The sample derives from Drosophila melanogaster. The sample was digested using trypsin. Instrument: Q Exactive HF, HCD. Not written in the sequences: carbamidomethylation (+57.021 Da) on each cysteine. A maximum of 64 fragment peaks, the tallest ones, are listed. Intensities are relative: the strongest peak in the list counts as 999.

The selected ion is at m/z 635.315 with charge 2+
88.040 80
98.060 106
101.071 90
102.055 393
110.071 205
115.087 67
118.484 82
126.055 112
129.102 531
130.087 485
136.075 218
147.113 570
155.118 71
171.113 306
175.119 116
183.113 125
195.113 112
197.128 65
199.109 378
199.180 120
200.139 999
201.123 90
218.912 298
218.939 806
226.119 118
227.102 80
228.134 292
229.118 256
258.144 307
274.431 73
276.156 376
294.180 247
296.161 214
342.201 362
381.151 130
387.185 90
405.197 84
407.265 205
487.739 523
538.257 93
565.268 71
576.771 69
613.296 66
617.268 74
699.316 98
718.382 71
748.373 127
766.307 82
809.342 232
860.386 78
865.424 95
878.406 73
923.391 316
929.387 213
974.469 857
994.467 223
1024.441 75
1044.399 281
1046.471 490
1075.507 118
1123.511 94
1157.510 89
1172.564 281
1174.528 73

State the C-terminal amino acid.
Lysine (K).

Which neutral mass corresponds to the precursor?
The value is 1268.615 Da, the product of (m/z − 1.00728) and 2.

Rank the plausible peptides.
PPTPELTEEEK
Match probability: 99%

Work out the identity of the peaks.
147.113: y1 +K
276.156: y2 +E
405.197: y3 +E
748.373: y6 +LTE
974.469: y8 +PE
487.739: y8++
1075.507: y9 +T
538.257: y9++
1172.564: y10 +P
195.113: b2 +PP
296.161: b3 +T
865.424: b8
994.467: b9 +E
1123.511: b10 +E
129.102: y1-H2O
130.087: y1-NH3
258.144: y2-H2O
387.185: y3-H2O
617.268: y5-H2O
860.386: y7-NH3
718.382: b7-H2O
699.316: int PELTEE
102.055: Imm-E

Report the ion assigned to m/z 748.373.
m/z 748.373 is assigned as y6, that is, the last 6 residues (LTEEEK), charge 1+.

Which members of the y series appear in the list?
y1, y2, y3, y6, y8, y9 and y10.

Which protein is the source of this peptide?
IP16008p (CG4898-RF, Q058U3), residues 295 to 305; number of other genes with the same peptide: 1.